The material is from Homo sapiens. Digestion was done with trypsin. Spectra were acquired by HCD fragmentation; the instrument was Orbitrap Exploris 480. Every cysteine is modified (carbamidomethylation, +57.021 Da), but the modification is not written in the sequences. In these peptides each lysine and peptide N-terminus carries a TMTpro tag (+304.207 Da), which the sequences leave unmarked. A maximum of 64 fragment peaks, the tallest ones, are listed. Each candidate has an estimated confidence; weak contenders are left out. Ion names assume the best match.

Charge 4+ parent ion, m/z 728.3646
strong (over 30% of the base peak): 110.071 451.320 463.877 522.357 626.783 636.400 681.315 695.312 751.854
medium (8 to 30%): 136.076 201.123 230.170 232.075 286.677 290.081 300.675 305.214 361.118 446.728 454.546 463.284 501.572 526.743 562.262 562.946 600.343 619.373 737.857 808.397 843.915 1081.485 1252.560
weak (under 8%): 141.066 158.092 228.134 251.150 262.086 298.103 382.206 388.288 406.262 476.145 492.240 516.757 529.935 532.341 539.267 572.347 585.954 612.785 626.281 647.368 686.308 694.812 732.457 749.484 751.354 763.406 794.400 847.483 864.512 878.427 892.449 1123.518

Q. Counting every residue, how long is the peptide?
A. Its length is 20 residues.

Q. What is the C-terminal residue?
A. Lysine, written K.

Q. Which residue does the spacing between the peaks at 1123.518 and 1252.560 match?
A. Measured gap 129.042 versus residue mass 129.043: a match to glutamate (E).

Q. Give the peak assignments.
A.
451.32  y1 +K
522.36  y2 +A
636.40  y3 +N
749.48  y4 +L
864.51  y5 +D
406.26  b1 +T
463.28  b2 +G
600.34  b3 +H
300.68  b3^2
763.41  b4 +Y
382.21  b4^2
892.45  b5 +E
446.73  b5^2
526.74  b6^2 +C
1123.52  b7 +A
562.26  b7^2
1252.56  b8 +E
626.78  b8^2
695.31  b9^2 +H
463.88  b9^3
751.85  b10^2 +L
501.57  b10^3
808.40  b11^2 +I
539.27  b11^3
843.92  b12^2 +A
562.95  b12^3
1081.49  b16^2
619.37  y3-NH3
732.46  y4-NH3
847.48  y5-NH3
686.31  b9-H2O^2
572.35  a3
228.13  internal LN
232.08  internal CA
251.15  internal HL
262.09  internal EC-CO
290.08  internal EC
361.12  internal ECA
476.15  internal CEAD
110.07  Imm-H
136.08  Imm-Y
305.21  tag ion

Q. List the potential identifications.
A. TGHYECAEHLIACEADLNAK (confidence 99%)

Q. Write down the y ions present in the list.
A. y1, y2, y3, y4 and y5.

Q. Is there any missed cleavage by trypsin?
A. None were missed.